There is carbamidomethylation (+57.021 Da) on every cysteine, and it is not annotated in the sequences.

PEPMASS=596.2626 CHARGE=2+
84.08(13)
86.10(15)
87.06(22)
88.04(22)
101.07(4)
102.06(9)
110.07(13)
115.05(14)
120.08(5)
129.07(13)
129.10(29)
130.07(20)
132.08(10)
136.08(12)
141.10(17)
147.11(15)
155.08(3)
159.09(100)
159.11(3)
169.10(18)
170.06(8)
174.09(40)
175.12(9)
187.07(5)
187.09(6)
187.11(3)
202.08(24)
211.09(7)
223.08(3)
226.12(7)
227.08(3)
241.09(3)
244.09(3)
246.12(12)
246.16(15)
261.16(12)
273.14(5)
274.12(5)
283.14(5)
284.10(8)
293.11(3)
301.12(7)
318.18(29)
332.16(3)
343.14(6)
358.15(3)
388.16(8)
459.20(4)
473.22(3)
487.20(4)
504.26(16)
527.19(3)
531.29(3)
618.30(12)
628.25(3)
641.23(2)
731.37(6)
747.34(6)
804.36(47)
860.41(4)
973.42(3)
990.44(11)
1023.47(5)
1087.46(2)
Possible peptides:
- NSWGENWGNK - 99%
Modified residues: none
Theoretical neutral mass: 1190.5105 Da
Explained intensity: 59%
Bonds covered: 8 of 9
Protein match: Cathepsin K (CTSK, Q3ZKN1)
Species: Canis lupus
Measured neutral mass: 1190.511 Da
Residues the ladder does not order: N1-S2
Peak annotations:
84.08(13) immonium K-NH3
86.10(15) n/a
87.06(22) a1
88.04(22) n/a
101.07(4) n/a
102.06(9) immonium E
110.07(13) n/a
115.05(14) n/a
120.08(5) n/a
129.07(13) n/a
129.10(29) y1-H2O
130.07(20) n/a
132.08(10) n/a
136.08(12) n/a
141.10(17) n/a
147.11(15) y1
155.08(3) n/a
159.09(100) immonium W
159.11(3) n/a
169.10(18) n/a
170.06(8) n/a
174.09(40) a2
175.12(9) n/a
187.07(5) internal GE
187.09(6) n/a
187.11(3) n/a
202.08(24) b2
211.09(7) n/a
223.08(3) n/a
226.12(7) n/a
227.08(3) n/a
241.09(3) n/a
244.09(3) internal EN
246.12(12) internal SW-CO
246.16(15) n/a
261.16(12) y2
273.14(5) n/a
274.12(5) internal SW
283.14(5) n/a
284.10(8) n/a
293.11(3) n/a
301.12(7) internal GEN
318.18(29) y3
332.16(3) n/a
343.14(6) n/a
358.15(3) internal NWG
388.16(8) b3
459.20(4) n/a
473.22(3) n/a
487.20(4) n/a
504.26(16) y4
527.19(3) n/a
531.29(3) n/a
618.30(12) y5
628.25(3) n/a
641.23(2) n/a
731.37(6) n/a
747.34(6) y6
804.36(47) y7
860.41(4) n/a
973.42(3) y8-NH3
990.44(11) y8
1023.47(5) n/a
1087.46(2) n/a

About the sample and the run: Material from Canis lupus familiaris was analysed. Sample details: strain: adipose-derived mesenchymal stem cells; material: secretome (conditioned culture medium); health: healthy donor; medium: serum-free DMEM low glucose, 48 h; extract: TCA/deoxycholate protein precipitation, trypsin digest. The protein sample was treated with trypsin for digestion. What were the spectra measured on? Q Exactive Plus.